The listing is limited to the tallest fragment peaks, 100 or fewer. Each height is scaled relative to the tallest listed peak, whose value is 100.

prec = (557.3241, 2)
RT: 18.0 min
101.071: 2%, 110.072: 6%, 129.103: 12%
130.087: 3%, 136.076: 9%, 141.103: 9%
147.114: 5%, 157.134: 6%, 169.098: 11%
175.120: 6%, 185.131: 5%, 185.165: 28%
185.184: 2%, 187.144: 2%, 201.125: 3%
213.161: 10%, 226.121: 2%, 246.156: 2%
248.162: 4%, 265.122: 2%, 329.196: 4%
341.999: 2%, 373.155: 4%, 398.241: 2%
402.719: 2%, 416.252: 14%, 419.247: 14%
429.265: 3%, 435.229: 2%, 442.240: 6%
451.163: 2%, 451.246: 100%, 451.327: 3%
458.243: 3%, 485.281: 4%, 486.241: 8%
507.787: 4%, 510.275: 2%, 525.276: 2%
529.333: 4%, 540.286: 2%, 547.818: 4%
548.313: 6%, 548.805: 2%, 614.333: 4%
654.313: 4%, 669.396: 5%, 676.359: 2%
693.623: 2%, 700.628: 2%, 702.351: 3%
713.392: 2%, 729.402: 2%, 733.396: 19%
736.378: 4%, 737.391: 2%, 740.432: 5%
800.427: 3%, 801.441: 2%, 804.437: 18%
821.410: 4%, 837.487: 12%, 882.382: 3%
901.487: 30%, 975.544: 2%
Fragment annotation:
147.114  y1+
248.162  y2+
416.252  y4+
529.333  y5+
733.396  y7+
804.437  y8+
402.719  y8++
901.487  y9+
451.246  y9++
507.787  y10++
213.161  b2+
129.103  y1-H2O+
130.087  y1-NH3+
398.241  y4-H2O+
669.396  y7-CH4SO+
740.432  y8-CH4SO+
837.487  y9-CH4SO+
419.247  y9-CH4SO++
442.240  y9-H2O++
185.165  a2+
548.313  prec-H2O++
548.805  prec-NH3++
141.103  internal PA-CO
169.098  internal PA
226.121  internal PAG
373.155  internal PAGM(ox)
486.241  internal PAGM(ox)L
Candidate peptides:
1. VLPAGM(ox)LPATK (confident, 99%)
Elemental formula: C50H88N12O14S | Bonds covered: 8 of 10 | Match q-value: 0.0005 | Neutral mass: 1112.634 Da | Order taken from the database: G5-M6, P8-A9

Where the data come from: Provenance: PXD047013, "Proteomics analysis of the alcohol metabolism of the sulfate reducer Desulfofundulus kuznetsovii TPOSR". The sample was obtained from Desulfofundulus sp. TPOSR. Sample conditions: strain: TPOSR (DSM 110707); genome: GCF_011393055.1; material: cells; treatment: lactate (20 mM) as electron donor; time: mid-exponential phase. The sample was digested using trypsin. The instrument was Orbitrap Exploris 480, and the fragmentation method was HCD.